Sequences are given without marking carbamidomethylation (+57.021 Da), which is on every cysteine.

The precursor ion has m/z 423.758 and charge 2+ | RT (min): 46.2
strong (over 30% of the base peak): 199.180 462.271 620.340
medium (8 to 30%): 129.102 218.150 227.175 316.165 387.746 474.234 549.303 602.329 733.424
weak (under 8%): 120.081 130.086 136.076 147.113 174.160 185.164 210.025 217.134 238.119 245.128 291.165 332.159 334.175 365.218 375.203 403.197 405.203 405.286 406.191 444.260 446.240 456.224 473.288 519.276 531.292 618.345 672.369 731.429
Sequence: IIASPFAK
Match confidence: 0.99
Modified residues: none
Bonds covered: 7 of 7
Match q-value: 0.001
Organism: Candida albicans
Neutral mass: 845.501 Da
Peak assignments:
120.081: imm F
129.102: y1-H2O
130.086: y1-NH3
147.113: y1
199.180: a2
217.134: int. PF-CO
218.150: y2
227.175: b2
245.128: int. PF
316.165: int. PFA
332.159: int. SPF
365.218: y3
403.197: int. ASPF
444.260: y4-H2O
462.271: y4
531.292: y5-H2O
549.303: y5
602.329: y6-H2O
620.340: y6
733.424: y7

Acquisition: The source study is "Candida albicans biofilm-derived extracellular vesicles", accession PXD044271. The biological source of the sample is Candida albicans. Sample conditions: strain: SC5314; material: biofilm-derived extracellular vesicles; medium: RPMI 1640 with HEPES; time: 48 h biofilm growth. enzyme=trypsin. Acquisition instrument: Q Exactive HF.